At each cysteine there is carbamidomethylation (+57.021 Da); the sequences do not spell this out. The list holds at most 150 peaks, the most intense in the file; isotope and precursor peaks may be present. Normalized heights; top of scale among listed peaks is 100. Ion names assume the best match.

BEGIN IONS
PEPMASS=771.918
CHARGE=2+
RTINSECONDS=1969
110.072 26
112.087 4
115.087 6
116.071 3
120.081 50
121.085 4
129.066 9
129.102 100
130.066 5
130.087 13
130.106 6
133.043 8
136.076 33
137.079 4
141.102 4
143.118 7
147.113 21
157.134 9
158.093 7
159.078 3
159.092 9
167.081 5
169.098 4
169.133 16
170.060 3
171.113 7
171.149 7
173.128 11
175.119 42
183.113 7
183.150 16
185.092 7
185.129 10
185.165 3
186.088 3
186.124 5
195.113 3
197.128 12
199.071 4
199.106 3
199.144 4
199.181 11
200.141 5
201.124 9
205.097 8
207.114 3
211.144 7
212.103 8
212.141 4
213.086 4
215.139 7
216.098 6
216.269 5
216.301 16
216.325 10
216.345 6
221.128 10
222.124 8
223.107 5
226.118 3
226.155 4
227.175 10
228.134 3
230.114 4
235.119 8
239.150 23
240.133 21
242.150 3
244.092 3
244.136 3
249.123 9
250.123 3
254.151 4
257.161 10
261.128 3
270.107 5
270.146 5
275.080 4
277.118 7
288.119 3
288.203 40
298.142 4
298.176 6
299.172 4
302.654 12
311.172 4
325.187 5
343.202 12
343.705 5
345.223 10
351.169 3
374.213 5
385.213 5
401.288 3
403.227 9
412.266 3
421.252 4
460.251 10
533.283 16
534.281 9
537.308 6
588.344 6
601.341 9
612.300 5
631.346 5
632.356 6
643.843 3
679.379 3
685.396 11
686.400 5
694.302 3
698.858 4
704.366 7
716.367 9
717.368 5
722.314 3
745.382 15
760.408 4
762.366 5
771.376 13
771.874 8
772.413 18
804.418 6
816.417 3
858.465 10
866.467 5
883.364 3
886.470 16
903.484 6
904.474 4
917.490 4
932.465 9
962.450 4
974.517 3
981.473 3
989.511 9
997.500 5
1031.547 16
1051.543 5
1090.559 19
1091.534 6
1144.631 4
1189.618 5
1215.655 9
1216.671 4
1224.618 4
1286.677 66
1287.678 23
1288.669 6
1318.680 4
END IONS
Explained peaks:
- 112.087: immonium R-NH3
- 158.093: y1-NH3
- 175.119: y1
- 239.150: b2-H2O
- 240.133: b2-NH3
- 257.161: b2
- 288.203: y2
- 298.176: internal PVT
- 325.187: internal QPV
- 385.213: y3-H2O
- 403.227: y3
- 537.308: b5-NH3
- 631.346: y5
- 643.843: y11++
- 698.858: y12-H2O++
- 745.382: y6
- 858.465: y7
- 989.511: y8
- 1090.559: y9
- 1189.618: y10
- 1286.677: y11
- 1287.678: y11 isotope
Candidate: KQPVTMLNIDDLR
Estimated probability: 99%
Modified residues: none; Formula: C66H115N19O21S; Bonds covered: 10 of 12; Protein: Expressed conserved protein (EmuJ_000170100, A0A087VZT3); Protein's organism: Echinococcus multilocularis; Precursor neutral mass: 1541.821 Da

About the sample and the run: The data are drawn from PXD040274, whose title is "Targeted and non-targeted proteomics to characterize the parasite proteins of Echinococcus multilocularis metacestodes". Sample: Echinococcus multilocularis. Experimental condition: material: metacestode vesicle tissue; method: nanoLC C18, Q Exactive, data-dependent label-free. Digestion of the proteins employed trypsin. Fragmentation | HCD.